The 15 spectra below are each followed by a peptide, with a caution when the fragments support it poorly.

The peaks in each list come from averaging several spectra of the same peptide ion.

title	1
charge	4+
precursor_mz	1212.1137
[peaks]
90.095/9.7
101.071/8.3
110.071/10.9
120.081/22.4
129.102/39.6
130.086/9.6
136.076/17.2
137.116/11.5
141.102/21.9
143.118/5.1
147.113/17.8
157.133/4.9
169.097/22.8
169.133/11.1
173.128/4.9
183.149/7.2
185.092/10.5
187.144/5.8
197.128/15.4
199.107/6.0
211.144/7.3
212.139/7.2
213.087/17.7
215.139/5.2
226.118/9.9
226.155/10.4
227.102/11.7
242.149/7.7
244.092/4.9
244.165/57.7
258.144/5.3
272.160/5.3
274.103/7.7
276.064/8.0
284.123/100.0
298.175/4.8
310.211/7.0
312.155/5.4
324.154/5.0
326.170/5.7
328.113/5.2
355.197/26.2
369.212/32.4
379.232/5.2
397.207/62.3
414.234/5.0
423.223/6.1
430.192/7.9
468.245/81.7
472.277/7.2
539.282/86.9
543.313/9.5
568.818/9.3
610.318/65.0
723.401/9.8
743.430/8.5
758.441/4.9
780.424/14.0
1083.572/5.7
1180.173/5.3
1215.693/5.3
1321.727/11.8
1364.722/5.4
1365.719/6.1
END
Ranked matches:
1) LQEHFTVHQVANLSPQTVEQNAAIFAEAEGLLGSNEN[Deamidated]VNAALLEK	less likely
2) LQEHFTVHQVAN[Deamidated]LSPQTVEQNAAIFAEAEGLLGSNENVNAALLEK	less likely
3) LQEHFTVHQVANLSPQTVEQNAAIFAEAEGLLGSN[Deamidated]ENVNAALLEK	less likely
4) LQEHFTVHQVANLSPQTVEQN[Deamidated]AAIFAEAEGLLGSNENVNAALLEK	less likely
Same sequence; the site is what is uncertain.
Fragment ions for the leading candidate: imm. Q at 101.07, imm. H at 110.07, imm. F at 120.08, y(1)-H2O at 129.10, y(1)-NH3 at 130.09, y(1) at 147.11, b(2) at 242.15, y(2)-H2O at 258.14, b(10)++ at 610.32, y(7) at 758.44, y(10)-H2O at 1083.57

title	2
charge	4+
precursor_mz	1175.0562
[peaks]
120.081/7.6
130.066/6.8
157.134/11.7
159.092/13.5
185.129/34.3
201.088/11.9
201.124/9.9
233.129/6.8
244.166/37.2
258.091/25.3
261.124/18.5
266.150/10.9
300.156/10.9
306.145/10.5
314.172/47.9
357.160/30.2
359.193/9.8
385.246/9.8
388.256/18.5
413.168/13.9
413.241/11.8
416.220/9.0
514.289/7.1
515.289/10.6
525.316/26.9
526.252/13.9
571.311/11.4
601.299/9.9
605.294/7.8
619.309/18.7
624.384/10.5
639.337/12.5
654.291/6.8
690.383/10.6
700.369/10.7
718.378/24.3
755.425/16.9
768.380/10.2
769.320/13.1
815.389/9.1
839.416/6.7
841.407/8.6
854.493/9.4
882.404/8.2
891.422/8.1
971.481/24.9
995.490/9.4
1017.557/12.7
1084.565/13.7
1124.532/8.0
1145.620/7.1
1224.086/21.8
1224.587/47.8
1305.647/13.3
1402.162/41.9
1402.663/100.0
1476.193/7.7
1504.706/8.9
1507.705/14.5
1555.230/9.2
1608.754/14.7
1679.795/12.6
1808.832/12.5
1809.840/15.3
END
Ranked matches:
1) LSNFSNLDPDMLN[Deamidated]KPFDPNN[Deamidated]DYSIPYIWGATAIGVNGDAVDPK	less likely
2) LSNFSNLDPDMLN[Deamidated]KPFDPN[Deamidated]NDYSIPYIWGATAIGVNGDAVDPK	less likely
3) LSNFSNLDPDMLNKPFDPN[Deamidated]N[Deamidated]DYSIPYIWGATAIGVNGDAVDPK	less likely
Same sequence; the site is what is uncertain.
Fragment ions for the leading candidate: imm. F at 120.08, imm. W at 159.09, b(2) at 201.12, y(2) at 244.17, y(3) at 359.19, y(8) at 815.39, b(8) at 891.42, y(10) at 971.48, y(11) at 1084.57

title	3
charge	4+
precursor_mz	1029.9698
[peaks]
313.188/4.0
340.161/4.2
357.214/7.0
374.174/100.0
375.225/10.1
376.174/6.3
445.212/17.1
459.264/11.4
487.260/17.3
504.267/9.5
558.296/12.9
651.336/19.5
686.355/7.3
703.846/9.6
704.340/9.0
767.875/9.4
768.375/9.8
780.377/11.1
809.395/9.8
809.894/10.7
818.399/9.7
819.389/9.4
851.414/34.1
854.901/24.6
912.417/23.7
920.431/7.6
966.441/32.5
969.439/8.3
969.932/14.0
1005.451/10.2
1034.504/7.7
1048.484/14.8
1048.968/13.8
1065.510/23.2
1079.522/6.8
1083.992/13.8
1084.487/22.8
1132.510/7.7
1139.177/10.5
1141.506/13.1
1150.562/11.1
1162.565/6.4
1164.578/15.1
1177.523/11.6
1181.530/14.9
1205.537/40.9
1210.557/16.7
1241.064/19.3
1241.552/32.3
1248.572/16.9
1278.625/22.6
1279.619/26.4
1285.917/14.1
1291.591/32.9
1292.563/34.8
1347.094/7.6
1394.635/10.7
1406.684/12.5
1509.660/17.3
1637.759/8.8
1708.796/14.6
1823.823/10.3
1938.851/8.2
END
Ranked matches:
1) LMEIAQQQHAQQQTAGADASAN[Deamidated]N[Deamidated]AKDDDVVDAEFEEVK	almost certain
Order taken from the database: L1-M2, Q7-H9, A15-G16, A17-D18, E36-K38
Fragment ions: IAQ internal at 313.19, y(3)-H2O at 357.21, b(3) at 374.17, y(3) at 375.23, MEIA internal at 445.21, a(4) at 459.26, b(4) at 487.26, y(4) at 504.27, b(5) at 558.30, y(5) at 651.34, b(6) at 686.36, b(12)++ at 703.85, b(12)++ isotope at 704.34, b(13)++ at 767.88, b(13)++ isotope at 768.38, y(6) at 780.38, b(14)-H2O++ at 809.40, b(14)-NH3++ at 809.89, b(14)++ at 818.40, y(14)++ at 819.39, y(7) at 851.41, y(15)++ at 854.90, y(16)++ at 912.42, y(8) at 966.44, y(17)++ at 969.93, y(18)++ at 1005.45, y(9)-NH3 at 1048.48, y(19)++ at 1048.97, y(9) at 1065.51, b(9) at 1079.52, y(20)++ at 1084.49, b(10) at 1150.56, y(10) at 1164.58, y(22)++ at 1177.52, y(24)++ at 1241.55, y(35)+++ at 1248.57, b(11) at 1278.63, y(11) at 1279.62, y(36)+++ at 1291.59, y(26)-H2O++ at 1347.09, y(12) at 1394.64, b(12) at 1406.68, y(13) at 1509.66, y(14) at 1637.76, y(15) at 1708.80, y(16) at 1823.82, y(17) at 1938.85

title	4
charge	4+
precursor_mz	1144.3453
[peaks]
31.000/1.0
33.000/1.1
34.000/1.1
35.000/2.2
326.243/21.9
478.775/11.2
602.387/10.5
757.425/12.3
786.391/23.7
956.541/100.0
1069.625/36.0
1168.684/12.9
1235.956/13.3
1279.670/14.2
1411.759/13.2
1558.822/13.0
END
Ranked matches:
1) LLVM[Oxidation]GGGIIGLEM[Oxidation]GTVYHALGSQIDVVEMFDQVIPAADKDIVK	about even
2) LLVM[Oxidation]GGGIIGLEMGTVYHALGSQIDVVEM[Oxidation]FDQVIPAADKDIVK	less likely
Same sequence; the site is what is uncertain.
Fragment ions for the leading candidate: b(3) at 326.24, y(9)++ at 478.78, y(5) at 602.39, b(8) at 757.43, y(9) at 956.54, y(10) at 1069.63, y(11) at 1168.68, b(25)++ at 1279.67, y(13) at 1411.76

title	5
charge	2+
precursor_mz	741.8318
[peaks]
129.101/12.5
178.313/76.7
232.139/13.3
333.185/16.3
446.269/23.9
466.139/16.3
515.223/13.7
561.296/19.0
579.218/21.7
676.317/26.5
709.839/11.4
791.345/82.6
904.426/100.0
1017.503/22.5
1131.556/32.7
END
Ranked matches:
1) M[Oxidation]GM[Oxidation]NIIN[Deamidated]DDITGR	almost certain
Order taken from the database: M1-M3, G12-R13
Fragment ions: y(2) at 232.14, y(3) at 333.19, y(4) at 446.27, b(4) at 466.14, b(5)-CH4SO at 515.22, y(5) at 561.30, b(5) at 579.22, y(6) at 676.32, y(7) at 791.35, y(8) at 904.43, y(9) at 1017.50, y(10) at 1131.56

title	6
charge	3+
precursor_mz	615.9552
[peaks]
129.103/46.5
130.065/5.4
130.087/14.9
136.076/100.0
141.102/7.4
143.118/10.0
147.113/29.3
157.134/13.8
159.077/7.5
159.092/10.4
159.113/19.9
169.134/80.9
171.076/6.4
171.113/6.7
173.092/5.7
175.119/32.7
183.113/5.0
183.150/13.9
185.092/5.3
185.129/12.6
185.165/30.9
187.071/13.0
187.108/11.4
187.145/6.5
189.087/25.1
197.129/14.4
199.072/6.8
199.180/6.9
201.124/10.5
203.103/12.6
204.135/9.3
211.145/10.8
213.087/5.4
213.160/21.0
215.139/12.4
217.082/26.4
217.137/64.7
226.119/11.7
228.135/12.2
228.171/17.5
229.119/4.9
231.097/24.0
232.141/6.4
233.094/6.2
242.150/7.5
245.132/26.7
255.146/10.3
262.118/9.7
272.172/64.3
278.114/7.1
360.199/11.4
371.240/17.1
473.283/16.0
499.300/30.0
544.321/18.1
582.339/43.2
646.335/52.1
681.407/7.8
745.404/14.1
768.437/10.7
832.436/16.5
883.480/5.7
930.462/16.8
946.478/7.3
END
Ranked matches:
1) LMTEFN[Deamidated]YNSVM[Oxidation]QVPR	highly likely
2) LMTEFNYN[Deamidated]SVM[Oxidation]QVPR	less likely
Same sequence; the site is what is uncertain.
Order taken from the database: L1-M2, T3-Y7
Fragment ions for the leading candidate: imm. Y at 136.08, y(1) at 175.12, a(2) at 217.14, b(2) at 245.13, y(2)-NH3 at 255.15, y(2) at 272.17, y(3) at 371.24, y(4) at 499.30, y(5)-CH4SO at 582.34, y(5) at 646.34, y(6)-CH4SO at 681.41, y(6) at 745.40, y(7)-CH4SO at 768.44, y(7) at 832.44, y(8) at 946.48

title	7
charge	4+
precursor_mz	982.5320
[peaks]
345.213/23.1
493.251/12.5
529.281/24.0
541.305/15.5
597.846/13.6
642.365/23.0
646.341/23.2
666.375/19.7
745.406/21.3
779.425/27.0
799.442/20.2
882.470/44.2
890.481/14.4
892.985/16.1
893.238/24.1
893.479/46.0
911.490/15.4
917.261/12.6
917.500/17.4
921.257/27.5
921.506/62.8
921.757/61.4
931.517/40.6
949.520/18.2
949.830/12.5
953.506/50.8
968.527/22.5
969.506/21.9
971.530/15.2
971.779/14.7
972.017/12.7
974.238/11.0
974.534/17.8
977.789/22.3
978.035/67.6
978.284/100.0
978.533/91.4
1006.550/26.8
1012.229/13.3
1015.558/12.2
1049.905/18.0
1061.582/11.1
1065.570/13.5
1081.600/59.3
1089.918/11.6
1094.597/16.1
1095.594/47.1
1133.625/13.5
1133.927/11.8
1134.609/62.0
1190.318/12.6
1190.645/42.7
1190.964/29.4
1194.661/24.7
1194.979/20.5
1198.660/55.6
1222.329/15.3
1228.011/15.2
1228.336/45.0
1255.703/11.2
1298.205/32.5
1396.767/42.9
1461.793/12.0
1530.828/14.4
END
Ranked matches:
1) MIIGNIHN[Deamidated]LQPWLPQELRQAIEHIKAHVTAETPK	about even
2) MIIGNIHNLQPWLPQELRQ[Deamidated]AIEHIKAHVTAETPK	less likely
3) MIIGNIHNLQPWLPQELR[Deamidated]QAIEHIKAHVTAETPK	less likely
4) MIIGNIHNLQ[Deamidated]PWLPQELRQAIEHIKAHVTAETPK	less likely
Same sequence; the site is what is uncertain.
Fragment ions for the leading candidate: y(3) at 345.21, b(5) at 529.28, y(10)++ at 541.31, y(11)++ at 597.85, b(6) at 642.37, y(6) at 646.34, y(12)++ at 666.38, y(7) at 745.41, b(7) at 779.43, y(21)+++ at 799.44, y(8) at 882.47, y(31)++++ at 893.24, y(31)++++ isotope at 893.48, y(32)++++ at 921.51, y(32)++++ isotope at 921.76, y(24)+++ at 931.52, b(24)+++ at 949.52, y(9) at 953.51, precursor-H2O++++ at 978.04, precursor-NH3++++ at 978.28, precursor-NH3++++ isotope at 978.53, b(27)+++ at 1061.58, y(10) at 1081.60, b(28)+++ at 1094.60, y(29)+++ at 1133.63, y(31)+++ at 1190.65, y(31)+++ isotope at 1190.96, b(31)+++ at 1194.98, y(21)++ at 1198.66, y(32)+++ at 1228.34, y(24)++ at 1396.77

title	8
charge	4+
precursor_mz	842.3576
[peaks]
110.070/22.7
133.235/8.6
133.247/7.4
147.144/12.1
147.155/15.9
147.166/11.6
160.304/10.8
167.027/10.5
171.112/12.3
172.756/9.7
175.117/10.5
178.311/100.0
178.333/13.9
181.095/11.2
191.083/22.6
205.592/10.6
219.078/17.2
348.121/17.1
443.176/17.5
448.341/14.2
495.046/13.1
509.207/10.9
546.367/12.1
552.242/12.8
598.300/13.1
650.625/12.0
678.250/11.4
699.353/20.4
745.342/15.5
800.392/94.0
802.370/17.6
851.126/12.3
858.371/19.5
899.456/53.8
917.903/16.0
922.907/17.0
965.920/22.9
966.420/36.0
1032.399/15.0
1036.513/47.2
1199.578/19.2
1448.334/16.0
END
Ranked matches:
1) M[Oxidation]AEENKWTDN[Deamidated]AEPTEDSSDYHVTTSQHAR	about even
2) M[Oxidation]AEEN[Deamidated]KWTDNAEPTEDSSDYHVTTSQHAR	about even
Same sequence; the site is what is uncertain.
Fragment ions for the leading candidate: imm. H at 110.07, y(1) at 175.12, a(2) at 191.08, b(2) at 219.08, b(3) at 348.12, PTED internal at 443.18, y(5) at 598.30, y(6) at 699.35, y(7) at 800.39, y(8) at 899.46, y(17)++ at 965.92, y(17)++ isotope at 966.42, y(9) at 1036.51, y(10) at 1199.58

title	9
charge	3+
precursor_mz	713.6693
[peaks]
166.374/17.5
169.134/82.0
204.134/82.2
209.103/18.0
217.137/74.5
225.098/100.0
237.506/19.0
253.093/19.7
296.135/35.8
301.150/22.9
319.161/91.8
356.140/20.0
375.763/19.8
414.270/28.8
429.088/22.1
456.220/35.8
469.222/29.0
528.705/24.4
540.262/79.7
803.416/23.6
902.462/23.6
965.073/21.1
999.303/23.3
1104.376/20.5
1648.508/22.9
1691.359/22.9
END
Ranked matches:
1) LMSHAPMGM[Oxidation]AGHVTFVHN[Deamidated]GK	about even
2) LMSHAPM[Oxidation]GMAGHVTFVHN[Deamidated]GK	less likely
Same sequence; the site is what is uncertain.
Fragment ions for the leading candidate: y(2) at 204.13, HA internal at 209.10, a(2) at 217.14, SH internal at 225.10, HN[Deamidated] internal at 253.09, SHA internal at 296.14, y(3)-H2O at 301.15, y(3) at 319.16, MSH internal at 356.14, y(4) at 456.22, b(4) at 469.22, b(5) at 540.26, y(8) at 902.46

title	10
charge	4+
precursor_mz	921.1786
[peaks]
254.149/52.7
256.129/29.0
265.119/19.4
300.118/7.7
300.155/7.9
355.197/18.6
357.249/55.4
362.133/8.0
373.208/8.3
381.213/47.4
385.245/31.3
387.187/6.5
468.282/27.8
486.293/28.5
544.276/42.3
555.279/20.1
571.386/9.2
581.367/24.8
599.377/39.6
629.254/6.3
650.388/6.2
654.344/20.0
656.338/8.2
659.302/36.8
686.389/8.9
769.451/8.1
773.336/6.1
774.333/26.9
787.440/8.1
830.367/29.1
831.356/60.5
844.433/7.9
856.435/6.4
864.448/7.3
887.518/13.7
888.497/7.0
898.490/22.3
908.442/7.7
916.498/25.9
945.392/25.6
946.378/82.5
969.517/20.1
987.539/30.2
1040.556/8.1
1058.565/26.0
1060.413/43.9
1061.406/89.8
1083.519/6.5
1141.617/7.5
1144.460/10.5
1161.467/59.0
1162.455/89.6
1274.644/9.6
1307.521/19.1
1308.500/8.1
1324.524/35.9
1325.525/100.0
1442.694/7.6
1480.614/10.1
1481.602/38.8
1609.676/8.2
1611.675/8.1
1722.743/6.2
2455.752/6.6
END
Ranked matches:
1) LTGITLSTEAATDTGGTNPASIEGVYTDNGN[Deamidated]DYYAK	more likely than not
2) LTGITLSTEAATDTGGTNPASIEGVYTDN[Deamidated]GNDYYAK	less likely
Same sequence; the site is what is uncertain.
Fragment ions for the leading candidate: b(3)-H2O at 254.15, PAS internal at 256.13, YT internal at 265.12, IEG internal at 300.16, a(4) at 357.25, TGIT internal at 373.21, y(3) at 381.21, b(4) at 385.25, SIEG internal at 387.19, b(5)-H2O at 468.28, b(5) at 486.29, y(4) at 544.28, PASIEG internal at 555.28, a(6) at 571.39, b(6)-H2O at 581.37, b(6) at 599.38, y(5) at 659.30, b(8)-H2O at 769.45, y(6) at 774.33, b(8) at 787.44, y(7) at 831.36, a(9) at 888.50, b(9)-H2O at 898.49, b(9) at 916.50, y(8) at 945.39, b(10)-H2O at 969.52, b(10) at 987.54, b(11)-H2O at 1040.56, b(11) at 1058.57, y(9) at 1060.41, b(12)-H2O at 1141.62, y(10)-NH3 at 1144.46, y(10) at 1161.47, b(13) at 1274.64, y(11)-NH3 at 1307.52, y(11) at 1324.52, y(13) at 1480.61, y(14) at 1609.68, y(15) at 1722.74

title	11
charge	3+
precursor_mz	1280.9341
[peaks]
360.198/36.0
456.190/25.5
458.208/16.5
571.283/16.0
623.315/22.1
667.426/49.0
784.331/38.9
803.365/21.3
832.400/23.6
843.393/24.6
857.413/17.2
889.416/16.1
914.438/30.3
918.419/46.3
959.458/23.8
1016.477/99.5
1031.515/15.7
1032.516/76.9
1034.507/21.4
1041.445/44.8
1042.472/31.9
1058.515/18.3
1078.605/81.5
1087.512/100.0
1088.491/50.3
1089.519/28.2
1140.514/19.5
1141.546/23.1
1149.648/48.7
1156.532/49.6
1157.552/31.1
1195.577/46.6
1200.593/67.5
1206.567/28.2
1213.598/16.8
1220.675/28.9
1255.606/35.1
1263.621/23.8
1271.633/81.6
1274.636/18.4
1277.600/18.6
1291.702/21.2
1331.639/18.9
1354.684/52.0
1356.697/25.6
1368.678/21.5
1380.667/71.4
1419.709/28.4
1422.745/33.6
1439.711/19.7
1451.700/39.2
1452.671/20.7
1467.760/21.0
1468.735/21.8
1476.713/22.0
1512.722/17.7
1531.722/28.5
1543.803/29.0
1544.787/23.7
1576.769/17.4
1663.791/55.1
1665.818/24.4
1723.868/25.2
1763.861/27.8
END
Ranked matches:
1) M[Oxidation]LVSSDKLSNDPM[Oxidation]N[Deamidated]VIDWVNMFALAVNEENAAGGR	more likely than not
2) M[Oxidation]LVSSDKLSNDPM[Oxidation]NVIDWVN[Deamidated]MFALAVNEENAAGGR	less likely
3) M[Oxidation]LVSSDKLSN[Deamidated]DPM[Oxidation]NVIDWVNMFALAVNEENAAGGR	less likely
Same sequence; the site is what is uncertain.
Fragment ions for the leading candidate: b(3) at 360.20, y(8) at 803.37, y(16)++ at 832.40, b(16)++ at 889.42, y(10) at 1016.48, y(11) at 1087.51, b(19)++ at 1089.52, y(12) at 1200.59, b(11) at 1206.57, y(13) at 1271.63, y(15)-H2O at 1531.72, y(16) at 1663.79

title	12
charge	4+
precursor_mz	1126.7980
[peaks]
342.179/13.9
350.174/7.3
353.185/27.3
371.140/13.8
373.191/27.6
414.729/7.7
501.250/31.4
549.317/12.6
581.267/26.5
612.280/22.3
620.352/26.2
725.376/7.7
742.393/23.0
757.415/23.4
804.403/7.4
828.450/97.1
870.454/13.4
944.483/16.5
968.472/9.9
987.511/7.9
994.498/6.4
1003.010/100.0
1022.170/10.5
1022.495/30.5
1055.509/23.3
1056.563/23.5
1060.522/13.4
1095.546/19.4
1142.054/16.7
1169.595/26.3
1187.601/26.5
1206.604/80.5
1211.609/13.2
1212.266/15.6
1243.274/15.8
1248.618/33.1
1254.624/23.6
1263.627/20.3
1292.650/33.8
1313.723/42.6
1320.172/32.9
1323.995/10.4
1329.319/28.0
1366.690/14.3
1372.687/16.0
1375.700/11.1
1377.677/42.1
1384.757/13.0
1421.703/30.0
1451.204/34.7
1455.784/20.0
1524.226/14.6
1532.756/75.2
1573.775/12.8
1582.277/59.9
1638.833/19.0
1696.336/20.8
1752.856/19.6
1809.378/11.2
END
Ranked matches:
1) LQMQQLQQN[Deamidated]N[Deamidated]IVYFDLDKYDIRSDFAQMLDAHANFLR	almost certain
Order taken from the database: L1-Q2, Q8-N9, I21-Q27, L29-D30, N34-R37
Fragment ions: b(3) at 373.19, y(7)++ at 414.73, b(4) at 501.25, y(4) at 549.32, b(5)-NH3 at 612.28, y(5) at 620.35, b(6)-NH3 at 725.38, b(6) at 742.39, y(6) at 757.42, y(20)+++ at 804.40, y(7) at 828.45, b(7) at 870.45, y(17)-NH3++ at 994.50, y(17)++ at 1003.01, y(25)+++ at 1022.17, y(25)+++ isotope at 1022.50, y(9) at 1056.56, y(18)++ at 1060.52, b(9)-H2O at 1095.55, y(19)++ at 1142.05, y(10) at 1187.60, y(30)+++ at 1212.27, y(21)-H2O++ at 1254.62, y(21)++ at 1263.63, y(32)+++ at 1292.65, y(22)++ at 1320.17, y(23)++ at 1377.68, y(35)+++ at 1421.70, y(24)++ at 1451.20, y(25)-NH3++ at 1524.23, y(25)++ at 1532.76, y(26)-NH3++ at 1573.78, y(26)++ at 1582.28, y(27)++ at 1638.83, y(28)++ at 1696.34, y(30)-NH3++ at 1809.38

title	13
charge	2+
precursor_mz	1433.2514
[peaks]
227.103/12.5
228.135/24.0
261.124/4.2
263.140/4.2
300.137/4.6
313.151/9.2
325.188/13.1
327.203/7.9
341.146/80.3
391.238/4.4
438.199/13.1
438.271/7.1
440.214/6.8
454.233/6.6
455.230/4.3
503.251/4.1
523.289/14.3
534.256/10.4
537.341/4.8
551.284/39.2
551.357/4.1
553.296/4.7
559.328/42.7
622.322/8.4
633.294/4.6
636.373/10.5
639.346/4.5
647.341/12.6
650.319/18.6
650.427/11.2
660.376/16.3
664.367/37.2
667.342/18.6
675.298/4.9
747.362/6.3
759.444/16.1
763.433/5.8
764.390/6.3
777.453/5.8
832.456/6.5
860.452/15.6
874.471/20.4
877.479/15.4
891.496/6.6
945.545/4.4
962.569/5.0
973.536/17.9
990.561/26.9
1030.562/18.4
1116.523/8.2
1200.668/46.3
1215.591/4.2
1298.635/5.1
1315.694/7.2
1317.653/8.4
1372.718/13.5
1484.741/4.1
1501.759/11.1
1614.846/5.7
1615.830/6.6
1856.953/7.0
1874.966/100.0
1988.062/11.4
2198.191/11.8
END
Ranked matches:
1) LNVPEN[Deamidated]PIIPYIEGDGIGVDVTPAMLK	almost certain
Order taken from the database: L1-N2, P4-E5, P7-I8, P10-Y11, G16-I17, P23-A24, M25-K27
Fragment ions: PE internal at 227.10, b(2) at 228.14, PY internal at 261.12, PAM internal at 300.14, b(3) at 327.20, y(3) at 391.24, NVPE internal at 440.21, PYIE internal at 503.25, b(5) at 553.30, y(5) at 559.33, b(6)-H2O at 650.32, y(6) at 660.38, PYIEGD internal at 675.30, b(7)-H2O at 747.36, y(7) at 759.44, b(8)-H2O at 860.45, y(8) at 874.47, y(9) at 973.54, y(10) at 1030.56, y(12) at 1200.67, y(13) at 1315.69, y(14) at 1372.72, y(15)-NH3 at 1484.74, y(15) at 1501.76, y(16) at 1614.85, y(16) isotope at 1615.83, y(18)-H2O at 1856.95, y(18) at 1874.97, y(19) at 1988.06, y(21) at 2198.19

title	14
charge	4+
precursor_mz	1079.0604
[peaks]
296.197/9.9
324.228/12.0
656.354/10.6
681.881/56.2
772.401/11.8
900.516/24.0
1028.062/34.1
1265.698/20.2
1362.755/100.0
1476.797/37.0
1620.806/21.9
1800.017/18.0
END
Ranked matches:
1) LTVEDLTGGNFTITN[Deamidated]GGVFGSLMSTPIINPPQSAILGMHAIK	about even
2) LTVEDLTGGN[Deamidated]FTITNGGVFGSLMSTPIINPPQSAILGMHAIK	less likely
Same sequence; the site is what is uncertain.
Fragment ions for the leading candidate: b(3)-H2O at 296.20, PII internal at 324.23, y(6) at 656.35, y(13)++ at 681.88, b(7) at 772.40, y(17)++ at 900.52, y(12) at 1265.70, y(13) at 1362.76, y(14) at 1476.80, y(17) at 1800.02

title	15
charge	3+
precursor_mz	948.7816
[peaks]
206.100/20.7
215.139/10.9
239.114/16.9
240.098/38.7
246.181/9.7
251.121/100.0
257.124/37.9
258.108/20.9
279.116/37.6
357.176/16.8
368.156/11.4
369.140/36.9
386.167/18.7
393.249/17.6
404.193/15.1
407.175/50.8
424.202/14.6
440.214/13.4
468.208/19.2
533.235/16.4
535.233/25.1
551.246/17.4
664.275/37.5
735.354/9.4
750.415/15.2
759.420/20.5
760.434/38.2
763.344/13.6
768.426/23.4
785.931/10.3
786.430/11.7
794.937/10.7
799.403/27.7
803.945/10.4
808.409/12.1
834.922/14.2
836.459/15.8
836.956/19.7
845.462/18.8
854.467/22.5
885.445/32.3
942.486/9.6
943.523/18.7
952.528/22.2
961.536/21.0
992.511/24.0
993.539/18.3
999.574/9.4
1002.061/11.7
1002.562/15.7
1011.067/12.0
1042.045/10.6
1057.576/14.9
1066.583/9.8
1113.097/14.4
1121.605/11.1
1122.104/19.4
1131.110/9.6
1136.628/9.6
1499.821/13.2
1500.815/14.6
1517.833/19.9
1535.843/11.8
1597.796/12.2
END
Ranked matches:
1) MFQQEVTIT[Phospho]APNGLHT[Phospho]RPAAQFVK	more likely than not
2) MFQQEVT[Phospho]ITAPNGLHT[Phospho]RPAAQFVK	less likely
Same sequence; the site is what is uncertain.
Fragment ions for the leading candidate: TI internal at 215.14, QE-H2O internal at 240.10, y(2) at 246.18, a(2) at 251.12, QQ internal at 257.12, QE internal at 258.11, b(2) at 279.12, QEV internal at 357.18, QQE-H2O internal at 368.16, QQE internal at 386.17, y(3) at 393.25, FQQ internal at 404.19, b(3) at 407.18, FQQE internal at 533.24, b(4) at 535.23, b(5) at 664.28, a(6) at 735.35, y(14)-H3PO4++ at 759.42, y(7) at 760.43, b(6) at 763.34, y(15)-H3PO4++ at 794.94, y(14)-H2O++ at 799.40, y(14)++ at 808.41, y(15)-H2O++ at 834.92, y(16)-H3PO4++ at 885.45, y(18)-H3PO4++ at 992.51, y(9)-H3PO4 at 999.57, y(19)-H3PO4++ at 1042.05, y(10)-H3PO4 at 1136.63, y(14)-H3PO4 at 1517.83, y(14)-H2O at 1597.80

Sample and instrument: Species of origin: Escherichia coli. Fragmentation type: HCD.